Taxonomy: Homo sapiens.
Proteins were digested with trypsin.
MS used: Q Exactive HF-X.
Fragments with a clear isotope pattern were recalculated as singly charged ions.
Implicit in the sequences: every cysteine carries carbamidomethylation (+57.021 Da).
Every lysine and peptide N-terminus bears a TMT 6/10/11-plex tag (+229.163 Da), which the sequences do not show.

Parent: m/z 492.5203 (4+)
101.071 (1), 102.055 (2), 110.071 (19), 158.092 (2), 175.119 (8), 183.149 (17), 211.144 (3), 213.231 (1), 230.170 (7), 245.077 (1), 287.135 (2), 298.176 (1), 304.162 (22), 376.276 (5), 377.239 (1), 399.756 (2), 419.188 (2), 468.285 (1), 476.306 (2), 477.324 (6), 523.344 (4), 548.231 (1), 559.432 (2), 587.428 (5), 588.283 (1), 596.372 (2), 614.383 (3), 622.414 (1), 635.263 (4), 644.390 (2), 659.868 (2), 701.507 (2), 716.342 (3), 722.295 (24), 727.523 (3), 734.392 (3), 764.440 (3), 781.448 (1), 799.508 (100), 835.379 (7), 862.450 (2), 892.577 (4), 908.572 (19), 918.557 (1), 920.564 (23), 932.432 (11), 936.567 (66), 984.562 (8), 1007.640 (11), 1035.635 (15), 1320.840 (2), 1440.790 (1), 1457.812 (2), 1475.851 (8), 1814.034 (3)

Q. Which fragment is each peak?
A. y1 (175.119), y2 (304.162), y3 (419.188), y4 (548.231), y5 (635.263), y6 (722.295), y7 (835.379), y8 (932.432), b1 (587.428), b3 (799.508), b4 (936.567), b5 (1035.635), y1-NH3 (158.092), y2-NH3 (287.135), b4-H2O (918.557), b7-H2O++ (614.383), a1 (559.432), a4 (908.572), a5 (1007.640), int PI-CO (183.149), int PI (211.144), int ED (245.077), int PIS (298.176), immonium E (102.055), immonium H (110.071), whole tag (230.170)

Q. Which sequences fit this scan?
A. KPDHVPISSEDER [confident, 99%]

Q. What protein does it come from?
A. Ubiquitin-like modifier-activating enzyme 6 (UBA6, A0AVT1), residues 810 to 822.

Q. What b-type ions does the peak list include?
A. b1, b3, b4 and b5.